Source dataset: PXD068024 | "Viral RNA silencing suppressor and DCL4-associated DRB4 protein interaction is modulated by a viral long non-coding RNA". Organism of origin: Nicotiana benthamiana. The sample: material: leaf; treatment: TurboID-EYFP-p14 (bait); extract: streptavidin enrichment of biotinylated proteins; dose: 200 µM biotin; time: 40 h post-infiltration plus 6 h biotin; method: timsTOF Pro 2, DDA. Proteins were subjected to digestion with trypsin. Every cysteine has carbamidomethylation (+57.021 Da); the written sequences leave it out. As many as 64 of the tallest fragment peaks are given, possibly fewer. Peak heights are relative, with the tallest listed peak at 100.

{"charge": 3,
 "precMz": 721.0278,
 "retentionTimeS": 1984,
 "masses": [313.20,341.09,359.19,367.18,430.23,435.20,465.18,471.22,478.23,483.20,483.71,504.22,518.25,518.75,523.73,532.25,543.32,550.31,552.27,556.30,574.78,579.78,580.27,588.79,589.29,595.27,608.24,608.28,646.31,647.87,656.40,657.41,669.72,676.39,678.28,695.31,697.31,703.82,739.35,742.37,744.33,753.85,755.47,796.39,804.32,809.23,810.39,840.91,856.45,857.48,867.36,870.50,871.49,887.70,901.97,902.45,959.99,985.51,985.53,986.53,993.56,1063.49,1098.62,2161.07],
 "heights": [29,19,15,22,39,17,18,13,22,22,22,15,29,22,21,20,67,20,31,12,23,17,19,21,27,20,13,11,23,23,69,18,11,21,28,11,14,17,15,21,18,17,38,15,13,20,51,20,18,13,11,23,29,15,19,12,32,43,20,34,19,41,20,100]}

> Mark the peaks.
y3+ (359.19), y4+ (430.23), b4+ (471.22), b10-NH3++ (523.73), b10++ (532.25), y5+ (543.32), b11-H2O++ (579.78), b11-NH3++ (580.27), b11++ (588.79), b11++ isotope (589.29), b5+ (608.28), b12++ (646.31), y12++ (647.87), y6+ (656.40), y13++ (676.39), b6-NH3+ (678.28), b6+ (695.31), b13++ (703.82), b14-H2O++ (744.33), y7+ (755.47), b8+ (867.36), y8+ (870.50), y18++ (959.99), y9+ (985.53), b10+ (1063.49), y10+ (1098.62), prec+ (2161.07)

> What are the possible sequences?
1) NQEVHSN(deam)GPVLDDVLLADPK [98%]

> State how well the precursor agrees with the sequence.
Referenced to the computed m/z of 721.0306, the error is -3.8 ppm.

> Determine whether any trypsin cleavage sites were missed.
Missed cleavages: none.